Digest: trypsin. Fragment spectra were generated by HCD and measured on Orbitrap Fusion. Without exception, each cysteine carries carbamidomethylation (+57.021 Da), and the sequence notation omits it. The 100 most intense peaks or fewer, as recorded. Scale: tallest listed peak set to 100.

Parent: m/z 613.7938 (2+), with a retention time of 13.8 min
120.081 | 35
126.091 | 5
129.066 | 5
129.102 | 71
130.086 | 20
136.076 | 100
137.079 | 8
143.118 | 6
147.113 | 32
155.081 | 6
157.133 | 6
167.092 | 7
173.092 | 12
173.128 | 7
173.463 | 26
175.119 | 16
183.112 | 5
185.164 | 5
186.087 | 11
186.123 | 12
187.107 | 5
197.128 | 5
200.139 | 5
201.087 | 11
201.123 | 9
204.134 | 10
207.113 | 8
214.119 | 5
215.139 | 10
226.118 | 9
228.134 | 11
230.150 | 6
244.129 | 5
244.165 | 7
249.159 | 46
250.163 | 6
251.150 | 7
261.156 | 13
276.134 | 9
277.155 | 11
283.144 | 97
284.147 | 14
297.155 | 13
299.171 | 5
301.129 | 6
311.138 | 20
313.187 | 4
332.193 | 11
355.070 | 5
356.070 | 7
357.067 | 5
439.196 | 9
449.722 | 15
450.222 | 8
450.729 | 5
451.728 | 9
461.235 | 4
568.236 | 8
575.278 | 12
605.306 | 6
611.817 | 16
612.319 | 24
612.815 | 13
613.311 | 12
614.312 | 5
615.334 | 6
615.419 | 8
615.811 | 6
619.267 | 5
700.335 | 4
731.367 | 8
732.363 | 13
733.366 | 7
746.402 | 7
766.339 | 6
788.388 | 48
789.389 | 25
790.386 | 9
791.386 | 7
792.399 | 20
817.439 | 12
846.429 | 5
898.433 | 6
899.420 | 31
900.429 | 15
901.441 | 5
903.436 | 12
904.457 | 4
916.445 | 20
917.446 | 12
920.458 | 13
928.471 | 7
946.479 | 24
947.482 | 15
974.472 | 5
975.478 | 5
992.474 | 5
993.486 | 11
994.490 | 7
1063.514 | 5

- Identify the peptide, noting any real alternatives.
  YFQGGVNEANK
P(correct): 99%
Other contenders: none

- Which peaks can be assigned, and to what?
  120.081  immonium F
129.102  y1-H2O
130.086  y1-NH3
136.076  immonium Y
137.079  immonium Y M+1
147.113  y1
173.092  internal EA-CO
186.087  internal QG
186.123  internal VN-CO
201.087  internal EA
214.119  internal VN
244.129  y2-NH3
261.156  y2
276.134  internal FQ
283.144  a2
284.147  a2 M+1
311.138  b2
332.193  y3
439.196  b3
449.722  y9-H2O++
450.222  y9-H2O++ M+1
461.235  y4
575.278  y5
731.367  y7
788.388  y8
789.389  y8 M+1
790.386  y8 M+2
791.386  y8 M+3
898.433  y9-H2O
899.420  y9-NH3
900.429  y9-NH3 M+1
916.445  y9
917.446  y9 M+1
1063.514  y10

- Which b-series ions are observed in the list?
  b2 and b3.

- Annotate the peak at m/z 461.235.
  The peak at m/z 461.235 comes from y4, that is, the last 4 residues (EANK), charge 1+.

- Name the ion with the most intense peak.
  The signal at m/z 136.076 corresponds to immonium Y, namely the immonium ion of tyrosine.